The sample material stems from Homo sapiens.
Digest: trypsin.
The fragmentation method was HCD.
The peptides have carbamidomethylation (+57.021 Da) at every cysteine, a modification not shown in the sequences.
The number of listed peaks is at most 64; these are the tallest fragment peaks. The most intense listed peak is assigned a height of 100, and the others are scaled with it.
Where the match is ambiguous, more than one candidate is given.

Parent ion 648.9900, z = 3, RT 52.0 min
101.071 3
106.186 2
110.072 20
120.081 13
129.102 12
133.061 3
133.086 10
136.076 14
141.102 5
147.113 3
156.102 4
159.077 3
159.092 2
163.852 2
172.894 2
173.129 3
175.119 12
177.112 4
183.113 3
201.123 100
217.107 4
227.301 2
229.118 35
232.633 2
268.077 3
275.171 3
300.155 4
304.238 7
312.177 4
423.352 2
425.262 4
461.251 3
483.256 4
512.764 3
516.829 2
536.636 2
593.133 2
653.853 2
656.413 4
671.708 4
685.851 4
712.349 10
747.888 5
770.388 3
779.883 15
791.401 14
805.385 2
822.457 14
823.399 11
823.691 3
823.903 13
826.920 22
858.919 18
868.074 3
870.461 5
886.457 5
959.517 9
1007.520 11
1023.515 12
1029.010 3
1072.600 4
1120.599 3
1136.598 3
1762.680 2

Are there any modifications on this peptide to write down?
Yes (oxidation on M12).

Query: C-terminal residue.
Arginine, written R.

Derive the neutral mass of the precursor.
Subtract 1.00728 from the m/z and multiply the result by 3: 1943.948 Da.

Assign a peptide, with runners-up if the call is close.
DIASGMAYLHSM[Oxidation]NIIHR [95%]

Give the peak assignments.
mz,ion
110.07,imm. H
136.08,imm. Y
159.08,internal-AS
175.12,y1
201.12,a2
229.12,b2
300.16,b3
312.18,y2
425.26,y3
653.85,y11-CH4SO++
685.85,y11++
747.89,y13-CH4SO++
779.88,y13++
791.40,y14-CH4SO++
822.46,y7-CH4SO
823.40,y14++
823.90,y14++ iso1
826.92,y15-CH4SO++
858.92,y15++
886.46,y7
959.52,y8-CH4SO
1023.52,y8
1072.60,y9-CH4SO
1136.60,y9

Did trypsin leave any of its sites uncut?
Missed cleavages: none.